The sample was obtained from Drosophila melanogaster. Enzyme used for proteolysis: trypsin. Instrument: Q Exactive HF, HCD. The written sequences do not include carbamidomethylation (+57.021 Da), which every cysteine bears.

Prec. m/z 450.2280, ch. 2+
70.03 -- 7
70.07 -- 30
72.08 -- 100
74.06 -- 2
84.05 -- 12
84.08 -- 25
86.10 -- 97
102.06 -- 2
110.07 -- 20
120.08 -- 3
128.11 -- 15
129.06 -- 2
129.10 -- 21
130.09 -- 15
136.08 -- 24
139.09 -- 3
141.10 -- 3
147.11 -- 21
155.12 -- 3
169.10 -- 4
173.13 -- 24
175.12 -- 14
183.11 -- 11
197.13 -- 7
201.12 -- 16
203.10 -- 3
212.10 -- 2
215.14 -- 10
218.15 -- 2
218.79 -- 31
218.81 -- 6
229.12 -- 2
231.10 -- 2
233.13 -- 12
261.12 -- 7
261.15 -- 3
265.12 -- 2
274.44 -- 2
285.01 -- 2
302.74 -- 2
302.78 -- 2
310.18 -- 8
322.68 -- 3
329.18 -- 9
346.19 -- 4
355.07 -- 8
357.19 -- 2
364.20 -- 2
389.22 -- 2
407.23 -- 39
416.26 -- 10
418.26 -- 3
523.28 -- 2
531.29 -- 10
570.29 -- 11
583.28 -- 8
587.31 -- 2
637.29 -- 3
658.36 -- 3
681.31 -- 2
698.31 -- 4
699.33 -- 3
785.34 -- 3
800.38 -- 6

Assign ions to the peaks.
{"70.07": "imm. P", "72.08": "imm. V", "74.06": "imm. T", "84.05": "imm. E-H2O", "84.08": "imm. K-NH3", "102.06": "imm. E", "129.10": "y1-H2O+", "130.09": "y1-NH3+", "136.08": "imm. Y", "147.11": "y1+", "173.13": "a2+", "183.11": "b2-H2O+", "201.12": "b2+", "203.10": "int TE-CO", "231.10": "int TE", "233.13": "int YP-CO", "261.12": "int YP", "310.18": "y2+", "389.22": "y3-H2O+", "407.23": "y3+", "570.29": "y4+", "699.33": "y5+", "800.38": "y6+"}

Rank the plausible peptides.
#1 VTEYPYK (confidence 0.99)

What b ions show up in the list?
b2.

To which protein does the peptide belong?
Bent, isoform F (bt, D1YSG0), residues 1820 to 1826; it is shared, with other genes numbering 1.

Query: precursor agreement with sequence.
m/z calculated: 450.2291. Resulting error: -2.4 ppm.